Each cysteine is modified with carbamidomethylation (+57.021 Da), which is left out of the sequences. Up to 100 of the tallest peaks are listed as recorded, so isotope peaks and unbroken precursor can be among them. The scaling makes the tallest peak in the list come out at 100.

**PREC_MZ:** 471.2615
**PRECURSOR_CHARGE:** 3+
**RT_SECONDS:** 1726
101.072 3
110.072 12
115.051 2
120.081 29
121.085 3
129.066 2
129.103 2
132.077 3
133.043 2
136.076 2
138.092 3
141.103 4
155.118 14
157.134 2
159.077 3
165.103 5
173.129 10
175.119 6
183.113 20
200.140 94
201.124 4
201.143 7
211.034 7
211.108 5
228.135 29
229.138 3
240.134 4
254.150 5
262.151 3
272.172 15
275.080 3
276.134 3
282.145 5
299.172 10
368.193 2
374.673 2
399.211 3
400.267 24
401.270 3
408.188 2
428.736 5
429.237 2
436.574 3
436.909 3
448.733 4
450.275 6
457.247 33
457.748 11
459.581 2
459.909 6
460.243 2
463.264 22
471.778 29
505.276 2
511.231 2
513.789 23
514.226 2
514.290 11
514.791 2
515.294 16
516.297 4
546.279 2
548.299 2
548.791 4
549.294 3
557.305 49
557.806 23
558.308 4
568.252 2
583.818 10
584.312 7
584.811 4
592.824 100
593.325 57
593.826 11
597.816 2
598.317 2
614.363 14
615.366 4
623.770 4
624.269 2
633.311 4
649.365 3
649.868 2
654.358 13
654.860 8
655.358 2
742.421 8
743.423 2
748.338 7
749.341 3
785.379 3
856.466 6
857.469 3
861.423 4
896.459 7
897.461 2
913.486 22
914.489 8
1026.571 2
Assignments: 101.072 [imm Q]; 159.077 [AS internal]; 173.129 [SL-CO internal]; 175.119 [y1]; 183.113 [SL-H2O internal]; 200.140 [a2]; 201.124 [SL internal]; 201.143 [a2 M+1]; 211.108 [b2-NH3]; 228.135 [b2]; 229.138 [b2 M+1]; 272.172 [y2]; 282.145 [b3-NH3]; 299.172 [b3]; 368.193 [b4-H2O]; 400.267 [y3]; 401.270 [y3 M+1]; 428.736 [y7^2+]; 429.237 [y7^2+ M+1]; 448.733 [y8-NH3^2+]; 457.247 [y8^2+]; 457.748 [y8^2+ M+1]; 505.276 [y9-NH3^2+]; 513.789 [y9^2+]; 514.290 [y9^2+ M+1]; 514.791 [y9^2+ M+2]; 515.294 [y4]; 516.297 [y4 M+1]; 548.299 [y10-H2O^2+]; 548.791 [y10-NH3^2+]; 549.294 [y10-NH3^2+ M+1]; 557.305 [y10^2+]; 557.806 [y10^2+ M+1]; 558.308 [y10^2+ M+2]; 583.818 [y11-H2O^2+]; 584.312 [y11-NH3^2+]; 584.811 [y11-NH3^2+ M+1]; 592.824 [y11^2+]; 593.325 [y11^2+ M+1]; 593.826 [y11^2+ M+2]; 614.363 [y5]; 615.366 [y5 M+1]; 649.365 [y12^2+]; 649.868 [y12^2+ M+1]; 742.421 [y6]; 743.423 [y6 M+1]; 856.466 [y7]; 857.469 [y7 M+1]; 896.459 [y8-NH3]; 897.461 [y8-NH3 M+1]; 913.486 [y8]; 914.489 [y8 M+1]; 1026.571 [y9]
Suggested sequence: NLASLGNQVDKPR [99%]
Modifications: none | Elemental formula: C59H102N20O20 | Cleavages seen: 12 of 12 | Source protein: Zinc finger protein 557 (ZNF557, Q8N988) | Location: 71-83 | Protein's organism: Homo sapiens

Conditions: Sample source (organism): Homo sapiens. Conditions of this sample: strain: U2OS; material: cells; method: Q Exactive HF; fraction: F4. Proteolytic enzyme: trypsin. Tandem mass spectra were obtained by HCD.